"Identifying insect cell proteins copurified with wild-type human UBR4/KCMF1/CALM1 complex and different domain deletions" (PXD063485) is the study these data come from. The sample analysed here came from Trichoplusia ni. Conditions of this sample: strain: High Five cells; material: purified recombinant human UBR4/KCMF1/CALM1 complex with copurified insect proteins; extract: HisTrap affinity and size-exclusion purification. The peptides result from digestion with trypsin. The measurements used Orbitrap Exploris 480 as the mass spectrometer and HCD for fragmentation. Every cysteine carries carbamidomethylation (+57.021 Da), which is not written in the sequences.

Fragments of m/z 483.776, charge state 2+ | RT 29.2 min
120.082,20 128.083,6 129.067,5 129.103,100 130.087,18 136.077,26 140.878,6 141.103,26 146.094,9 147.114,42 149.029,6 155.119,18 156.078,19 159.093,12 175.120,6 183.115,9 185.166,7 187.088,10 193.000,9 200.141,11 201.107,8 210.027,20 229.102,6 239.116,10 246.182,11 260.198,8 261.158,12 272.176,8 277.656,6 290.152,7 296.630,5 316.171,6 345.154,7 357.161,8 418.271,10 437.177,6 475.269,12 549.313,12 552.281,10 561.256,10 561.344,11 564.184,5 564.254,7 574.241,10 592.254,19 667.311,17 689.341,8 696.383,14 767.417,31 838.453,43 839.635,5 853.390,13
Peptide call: KAAFMGTLK (prob. 99%)
Mods: none
Formula: C44H75N11O11S
Backbone bonds with an ion: 7 of 8
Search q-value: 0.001
From protein: 60S ribosomal protein L3 (LOC113506956, A0A7E5WYP5)
Residues: 385-393
Taxon: Trichoplusia ni
Cleavage: one end was not made by the enzyme
Residues the ladder does not order: G6-T7
Annotated peaks:
120.082,20[F immonium] 128.083,6[?] 129.067,5[?] 129.103,100[y1-18] 130.087,18[y1-17] 136.077,26[?] 140.878,6[?] 141.103,26[?] 146.094,9[?] 147.114,42[y1] 149.029,6[?] 155.119,18[?] 156.078,19[?] 159.093,12[?] 175.120,6[?] 183.115,9[b2-17] 185.166,7[?] 187.088,10[?] 193.000,9[?] 200.141,11[b2] 201.107,8[?] 210.027,20[?] 229.102,6[?] 239.116,10[?] 246.182,11[?] 260.198,8[y2] 261.158,12[?] 272.176,8[?] 277.656,6[?] 290.152,7[internal AAF] 296.630,5[?] 316.171,6[?] 345.154,7[?] 357.161,8[?] 418.271,10[y4] 437.177,6[?] 475.269,12[prec-17^2] 549.313,12[y5] 552.281,10[?] 561.256,10[?] 561.344,11[?] 564.184,5[?] 564.254,7[?] 574.241,10[?] 592.254,19[?] 667.311,17[?] 689.341,8[b7-18] 696.383,14[y6] 767.417,31[y7] 838.453,43[y8] 839.635,5[?] 853.390,13[?]